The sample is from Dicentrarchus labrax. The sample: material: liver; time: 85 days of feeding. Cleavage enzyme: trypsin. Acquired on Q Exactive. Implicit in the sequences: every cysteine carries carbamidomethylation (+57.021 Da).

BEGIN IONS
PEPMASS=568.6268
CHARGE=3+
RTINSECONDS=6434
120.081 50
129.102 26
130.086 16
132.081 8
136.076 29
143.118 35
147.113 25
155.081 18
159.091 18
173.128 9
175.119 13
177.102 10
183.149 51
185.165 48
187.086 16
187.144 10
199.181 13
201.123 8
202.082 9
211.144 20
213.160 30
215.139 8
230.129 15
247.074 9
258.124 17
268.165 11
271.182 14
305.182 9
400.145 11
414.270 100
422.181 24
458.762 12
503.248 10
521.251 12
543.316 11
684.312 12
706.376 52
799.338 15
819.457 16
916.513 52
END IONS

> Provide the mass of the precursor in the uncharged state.
Mass (neutral) 1702.859 Da, computed as (m/z − 1.00728) × 3.

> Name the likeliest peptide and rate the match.
AWNSDTLPIYEPGLK, probability 99%

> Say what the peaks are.
147.113 y_1
414.270 y_4
543.316 y_5
706.376 y_6
819.457 y_7
916.513 y_8
458.762 y_8^2+
258.124 b_2
129.102 y_1-H2O
130.086 y_1-NH3
230.129 a_2
155.081 PG internal
183.149 LP-CO internal
187.144 TL-CO internal
202.082 NS internal
211.144 LP internal
215.139 TL internal
268.165 PGL internal
503.248 PIYE internal
136.076 imm(Y)
159.091 imm(W)

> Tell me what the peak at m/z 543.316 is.
For m/z 543.316, the assignment is y_5: the last 5 residues (EPGLK), charge 1+.

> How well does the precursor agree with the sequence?
Theoretical m/z 568.6262; mass error +1.1 ppm.